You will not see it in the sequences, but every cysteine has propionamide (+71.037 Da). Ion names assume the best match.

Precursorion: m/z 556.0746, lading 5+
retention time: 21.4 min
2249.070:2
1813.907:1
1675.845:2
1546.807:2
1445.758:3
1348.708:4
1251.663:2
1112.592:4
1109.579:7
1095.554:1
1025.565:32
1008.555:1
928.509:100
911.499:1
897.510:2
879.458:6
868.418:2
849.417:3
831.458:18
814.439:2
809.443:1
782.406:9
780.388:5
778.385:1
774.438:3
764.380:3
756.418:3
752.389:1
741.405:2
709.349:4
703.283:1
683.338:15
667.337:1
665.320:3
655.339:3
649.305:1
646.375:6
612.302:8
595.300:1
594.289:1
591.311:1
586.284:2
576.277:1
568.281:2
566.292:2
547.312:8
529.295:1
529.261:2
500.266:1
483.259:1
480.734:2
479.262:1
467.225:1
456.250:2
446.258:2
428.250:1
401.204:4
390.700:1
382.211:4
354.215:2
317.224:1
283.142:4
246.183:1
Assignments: {"741.405": "y6+", "897.510": "y7+", "1109.579": "y9+", "1251.663": "y11+", "1348.708": "y12+", "1445.758": "y13+", "1546.807": "y14+", "1675.845": "y15+", "2249.070": "y20+"}
Peptide call: SQPSQPSDHHETPPAAPDRNPQNIR
Estimated confidence: high, 90%
Competing matches: nothing close
Modifications: none
Calculated mass: 2775.3073 Da
Precursor error: +10.5 ppm
Matched intensity: 8%
Bonds covered: 9 of 24
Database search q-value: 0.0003
Species: Homo sapiens
Observed mass: 2775.337 Da

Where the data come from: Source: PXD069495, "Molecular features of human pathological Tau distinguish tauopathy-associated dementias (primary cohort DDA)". This one is from Homo sapiens. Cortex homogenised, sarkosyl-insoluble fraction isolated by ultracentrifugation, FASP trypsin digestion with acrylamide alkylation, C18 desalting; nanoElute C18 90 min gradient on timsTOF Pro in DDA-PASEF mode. The protease here was trypsin. Acquisition instrument: timsTOF Pro.